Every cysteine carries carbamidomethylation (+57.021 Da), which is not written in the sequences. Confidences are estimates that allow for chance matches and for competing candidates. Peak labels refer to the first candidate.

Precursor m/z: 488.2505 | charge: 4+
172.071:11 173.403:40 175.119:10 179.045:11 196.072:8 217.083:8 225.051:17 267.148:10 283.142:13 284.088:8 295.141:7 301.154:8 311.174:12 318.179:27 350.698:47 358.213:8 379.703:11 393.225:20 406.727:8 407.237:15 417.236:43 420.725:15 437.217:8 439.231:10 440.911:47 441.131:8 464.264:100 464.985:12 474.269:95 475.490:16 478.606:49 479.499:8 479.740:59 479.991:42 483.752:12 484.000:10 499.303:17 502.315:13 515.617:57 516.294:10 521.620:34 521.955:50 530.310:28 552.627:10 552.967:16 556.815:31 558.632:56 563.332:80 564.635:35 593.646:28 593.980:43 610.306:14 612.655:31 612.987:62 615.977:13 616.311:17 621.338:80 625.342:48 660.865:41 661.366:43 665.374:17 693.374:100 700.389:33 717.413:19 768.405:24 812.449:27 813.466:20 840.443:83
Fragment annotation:
* 172.071 = b2
* 175.119 = y1
* 318.179 = VAF internal
* 350.698 = y6++
* 393.225 = y3
* 407.237 = y7++
* 417.236 = y11+++
* 437.217 = LAHD internal
* 440.911 = y12+++
* 464.264 = y4
* 478.606 = y13+++
* 483.752 = prec-H2O++++
* 484.000 = prec-NH3++++
* 499.303 = y9++
* 521.620 = y14+++
* 521.955 = y14+++ M+1
* 556.815 = y10++
* 563.332 = y5
* 564.635 = y15+++
* 593.646 = y16+++
* 593.980 = y16+++ M+1
* 612.655 = y17+++
* 612.987 = y17+++ M+1
* 625.342 = y11++
* 660.865 = y12++
* 661.366 = y12++ M+1
* 700.389 = y6
* 717.413 = y13++
* 813.466 = y7
Ranking:
1) NGSEELAHDLALHVAFAR (confident, 99%)
PTMs: none
Theoretical neutral mass: 1948.9755 Da
Backbone bonds with an ion: 15 of 17
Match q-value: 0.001
Protein: Elongation factor Ts (tsf, A0A0D8FVW0)
Species: Ferrimicrobium acidiphilum

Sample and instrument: The sample derives from Ferrimicrobium acidiphilum DSM 19497. Sample details: strain: DSM 19497; material: cells. Digestion enzyme: trypsin. Data were collected with HCD fragmentation on Orbitrap Fusion.